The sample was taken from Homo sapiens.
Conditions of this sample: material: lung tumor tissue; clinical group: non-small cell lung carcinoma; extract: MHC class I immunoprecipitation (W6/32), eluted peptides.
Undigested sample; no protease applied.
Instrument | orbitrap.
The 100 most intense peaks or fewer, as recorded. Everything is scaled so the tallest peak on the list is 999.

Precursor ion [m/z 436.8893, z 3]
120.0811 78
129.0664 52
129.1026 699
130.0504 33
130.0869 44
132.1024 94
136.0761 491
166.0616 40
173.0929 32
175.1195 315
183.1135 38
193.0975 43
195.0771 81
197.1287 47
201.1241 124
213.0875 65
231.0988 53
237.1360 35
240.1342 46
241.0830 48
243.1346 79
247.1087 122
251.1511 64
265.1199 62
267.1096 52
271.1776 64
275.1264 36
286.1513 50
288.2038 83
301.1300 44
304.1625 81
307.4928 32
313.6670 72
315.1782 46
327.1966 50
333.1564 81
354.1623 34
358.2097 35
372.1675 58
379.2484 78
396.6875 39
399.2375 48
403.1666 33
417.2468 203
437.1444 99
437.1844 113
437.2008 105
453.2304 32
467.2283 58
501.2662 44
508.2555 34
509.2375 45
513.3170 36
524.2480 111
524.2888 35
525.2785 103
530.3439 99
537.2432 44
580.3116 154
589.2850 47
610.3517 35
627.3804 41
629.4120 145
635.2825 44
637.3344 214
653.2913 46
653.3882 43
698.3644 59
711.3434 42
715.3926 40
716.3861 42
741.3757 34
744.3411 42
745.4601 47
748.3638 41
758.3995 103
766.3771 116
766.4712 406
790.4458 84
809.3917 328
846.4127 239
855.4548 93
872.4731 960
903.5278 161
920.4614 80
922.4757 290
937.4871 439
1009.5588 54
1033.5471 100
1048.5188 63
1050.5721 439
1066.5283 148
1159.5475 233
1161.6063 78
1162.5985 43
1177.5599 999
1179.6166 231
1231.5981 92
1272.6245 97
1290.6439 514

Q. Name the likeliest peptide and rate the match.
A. EEKREGYERL (prob. 99%)

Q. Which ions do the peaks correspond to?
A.
| m/z | ion |
|---|---|
| 132.1024 | y1 |
| 136.0761 | immonium Y |
| 231.0988 | a2 |
| 241.0830 | b2-H2O |
| 271.1776 | y2-NH3 |
| 288.2038 | y2 |
| 399.2375 | y3-H2O |
| 417.2468 | y3 |
| 453.2304 | y7-NH3++ |
| 525.2785 | b4-H2O |
| 580.3116 | y4 |
| 589.2850 | b9++ |
| 637.3344 | y5 |
| 711.3434 | b6-H2O |
| 748.3638 | y6-H2O |
| 766.3771 | y6 |
| 922.4757 | y7 |
| 1033.5471 | y8-NH3 |
| 1050.5721 | y8 |
| 1159.5475 | b9-H2O |
| 1161.6063 | y9-H2O |
| 1177.5599 | b9 |
| 1179.6166 | y9 |

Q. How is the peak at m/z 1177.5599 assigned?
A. Peak at m/z 1177.5599, assigned b9: the first 9 residues (EEKREGYER), charge 1+.

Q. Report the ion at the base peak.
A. At m/z 1177.5599 the ion is b9, which denotes the first 9 residues (EEKREGYER), charge 1+.

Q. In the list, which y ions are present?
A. y1, y2, y3, y4, y5, y6, y7, y8 and y9.